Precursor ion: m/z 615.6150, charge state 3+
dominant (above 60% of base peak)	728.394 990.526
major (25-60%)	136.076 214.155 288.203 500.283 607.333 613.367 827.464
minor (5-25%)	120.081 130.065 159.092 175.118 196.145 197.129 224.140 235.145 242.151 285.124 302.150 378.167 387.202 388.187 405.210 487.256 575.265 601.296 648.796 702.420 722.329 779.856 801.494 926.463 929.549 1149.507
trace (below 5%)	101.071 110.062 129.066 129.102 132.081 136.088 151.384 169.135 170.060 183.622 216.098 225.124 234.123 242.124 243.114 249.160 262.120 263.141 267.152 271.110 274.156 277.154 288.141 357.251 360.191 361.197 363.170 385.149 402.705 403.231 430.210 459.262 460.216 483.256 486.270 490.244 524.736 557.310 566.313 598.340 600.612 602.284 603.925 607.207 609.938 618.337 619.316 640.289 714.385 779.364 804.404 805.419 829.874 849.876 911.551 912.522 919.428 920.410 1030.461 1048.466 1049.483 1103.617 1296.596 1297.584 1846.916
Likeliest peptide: WTNFFTEDGEKEWR (prob. 90%)
Elemental formula: C85H113N21O26
Calculated mass: 1843.8166 Da
Share of listed intensity explained: 11%
Bonds covered: 12 of 13
Protein: DinB-like domain-containing protein (Celly_0191, F0RGK1)
Protein positions: 60-73
Residues the ladder does not order: G9-E10
Annotated peaks: immonium W 159.092, y9 1149.507, y10++ 648.796, immonium F 120.081, y1 175.118, y9++ 575.265, y11++ 722.329, y6 804.404, y10 1296.596, y7 919.428, y2 361.197, y6++ 402.705, y13++ 829.874, y12++ 779.364, y8 1048.466, y8++ 524.736, y7++ 460.216, y10-NH3++ 640.289, y4 618.337, y8-H2O 1030.461, parent-NH3+++ 609.938, b3-NH3 385.149, y3 490.244
Probably co-isolated: QIYVDLPDIR (2+), giving b2 242.151, y2 288.203, y3 403.231, b3 405.210, y4 500.283, y5 613.367, y6 728.394, y7 827.464, y8 990.526

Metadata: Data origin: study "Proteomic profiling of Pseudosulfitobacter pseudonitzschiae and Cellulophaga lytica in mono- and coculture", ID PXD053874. Organisms in this study: Cellulophaga lytica and Pseudosulfitobacter pseudonitzschiae. Sample details: material: cells from agar colonies; medium: RMAR agar (1.2% agar). Enzymatic digestion was performed using trypsin. Mass spectrometer: Orbitrap Exploris 480. Fragmentation method: HCD.